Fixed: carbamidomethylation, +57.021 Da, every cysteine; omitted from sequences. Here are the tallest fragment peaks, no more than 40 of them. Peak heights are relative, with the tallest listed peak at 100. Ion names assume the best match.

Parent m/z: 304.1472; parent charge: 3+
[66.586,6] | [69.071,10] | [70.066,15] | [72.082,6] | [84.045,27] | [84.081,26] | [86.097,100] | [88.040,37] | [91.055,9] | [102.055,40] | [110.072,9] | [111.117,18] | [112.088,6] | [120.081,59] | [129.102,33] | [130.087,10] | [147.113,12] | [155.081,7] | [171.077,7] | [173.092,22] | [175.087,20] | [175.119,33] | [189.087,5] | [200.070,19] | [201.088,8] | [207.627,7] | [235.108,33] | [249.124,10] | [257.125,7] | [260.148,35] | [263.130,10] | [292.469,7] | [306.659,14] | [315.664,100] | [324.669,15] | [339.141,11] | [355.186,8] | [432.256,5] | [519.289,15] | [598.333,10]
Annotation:
y1	175.119
y3	432.256
y4	519.289
y4²⁺	260.148
y5²⁺	324.669
y3-H2O²⁺	207.627
y5-H2O²⁺	315.664
a1	88.040
a2	235.108
immonium E-H2O	84.045
immonium K-NH3	84.081
immonium E	102.055
immonium R-NH3	112.088
immonium F	120.081
What it could be: {"DFESEKR": "99%"}
Mods: none; Formula: C38H59N11O15; Theoretical neutral mass: 909.4192 Da; Mass error: +0.6 ppm; Matched intensity: 53%; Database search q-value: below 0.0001; Protein's organism: Mus musculus; Precursor neutral mass: 909.420 Da; Order taken from the database: D1-F2, E5-K6

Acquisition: Derived from Mus musculus. Experimental condition: strain: Pkd1 flox/flox; Pax8rtTA; TetOCre; material: primary kidney cell culture; extract: anti-Anks3 immunoprecipitate, 75 kDa gel band. Cleaved with trypsin. Instrument for these spectra: Q Exactive Plus.